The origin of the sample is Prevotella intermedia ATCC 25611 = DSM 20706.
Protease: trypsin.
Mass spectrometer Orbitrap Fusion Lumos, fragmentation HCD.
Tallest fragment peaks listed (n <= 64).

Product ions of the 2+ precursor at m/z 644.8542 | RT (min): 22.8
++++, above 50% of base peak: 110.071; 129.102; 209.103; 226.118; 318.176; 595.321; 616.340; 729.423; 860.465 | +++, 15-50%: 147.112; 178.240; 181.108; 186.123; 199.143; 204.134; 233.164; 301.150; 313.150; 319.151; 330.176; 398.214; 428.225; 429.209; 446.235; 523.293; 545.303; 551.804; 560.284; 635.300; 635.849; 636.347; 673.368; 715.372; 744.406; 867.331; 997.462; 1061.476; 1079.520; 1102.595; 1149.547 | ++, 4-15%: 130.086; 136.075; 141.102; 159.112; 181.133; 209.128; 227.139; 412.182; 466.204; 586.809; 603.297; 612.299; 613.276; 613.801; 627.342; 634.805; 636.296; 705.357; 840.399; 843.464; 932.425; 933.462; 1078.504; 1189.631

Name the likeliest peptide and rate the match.
VSGK(cam)MLAVQNGK
Chance of being right: 0.90

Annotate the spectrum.
129.102 = y(1)-H2O | 130.086 = y(1)-NH3 | 147.112 = y(1) | 159.112 = a(2) | 186.123 = y(2)-H2O | 204.134 = y(2) | 226.118 = b(3)-H2O | 301.150 = y(3)-NH3 | 318.176 = y(3) | 330.176 = int. SGK(cam) | 428.225 = y(4)-H2O | 429.209 = y(4)-NH3 | 446.235 = y(4) | 523.293 = y(9) 2+ | 545.303 = y(5) | 551.804 = y(10) 2+ | 560.284 = b(5) | 586.809 = y(11)-NH3 2+ | 595.321 = y(11) 2+ | 616.340 = y(6) | 635.849 = prec-H2O 2+ | 636.347 = prec-NH3 2+ | 673.368 = b(6) | 729.423 = y(7) | 744.406 = b(7) | 860.465 = y(8) | 1102.595 = y(10) | 1189.631 = y(11)

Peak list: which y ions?
y1, y2, y3, y4, y5, y6, y7, y8, y9, y10 and y11.

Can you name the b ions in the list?
b5, b6 and b7.

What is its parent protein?
Lipocalin-like domain-containing protein (CLI71_10665, A0A2A6EDI5), residues 40 to 51; number of other genes with the same peptide: 2.